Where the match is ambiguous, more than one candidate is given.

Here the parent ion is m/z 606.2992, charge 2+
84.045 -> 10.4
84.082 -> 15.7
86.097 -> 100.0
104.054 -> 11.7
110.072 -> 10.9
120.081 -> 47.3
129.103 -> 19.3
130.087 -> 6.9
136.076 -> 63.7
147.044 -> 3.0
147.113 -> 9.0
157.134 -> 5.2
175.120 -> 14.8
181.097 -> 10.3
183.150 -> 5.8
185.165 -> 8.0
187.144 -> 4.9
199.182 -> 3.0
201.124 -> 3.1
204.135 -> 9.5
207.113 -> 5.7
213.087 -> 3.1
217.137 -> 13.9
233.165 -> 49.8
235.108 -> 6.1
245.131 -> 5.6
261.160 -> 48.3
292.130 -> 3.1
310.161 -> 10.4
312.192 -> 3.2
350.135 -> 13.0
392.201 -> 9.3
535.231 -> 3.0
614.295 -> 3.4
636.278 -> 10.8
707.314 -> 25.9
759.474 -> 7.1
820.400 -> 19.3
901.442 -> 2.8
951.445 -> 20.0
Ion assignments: 175.120 y1 | 535.231 y4 | 636.278 y5 | 707.314 y6 | 820.400 y7 | 951.445 y8 | 261.160 b2 | 392.201 b3 | 233.165 a2 | 217.137 internal-ML-CO | 245.131 internal-ML | 84.045 imm E-H2O | 86.097 imm L/I | 104.054 imm M | 120.081 imm F
Best candidate: LFMLATEC(cam)AR [confident, 99%]
Modified residues: carbamidomethylation on C8 | Theoretical neutral mass: 1210.5839 Da | Precursor mass error: -0.0 ppm | Backbone bonds with an ion: 6 of 9 | Protein match: RSC complex subunit Rsc7 (SMACR_02795, A0A8S9A1W3) | Location: 198-207 | Residues whose order the peaks leave open: L1-F2, E7-A9

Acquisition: Origin (species): Sordaria macrospora. Mycelium grown 3 days in BMM, biotin pulse; lysis, Strep-Tactin affinity capture of biotinylated proteins, SDS-PAGE, in-gel trypsin digestion, C18 StageTips; nanoLC C18 on Q Exactive HF, data-dependent top10 HCD; MaxQuant LFQ. Experimental condition: material: mycelium, biotin affinity-enriched proteins; medium: Biomalt maize medium. The proteins had been digested by trypsin. Acquisition was done on Q Exactive HF. The peak lists were processed by MaxQuant, which moves fragments of known charge to their 1+ m/z.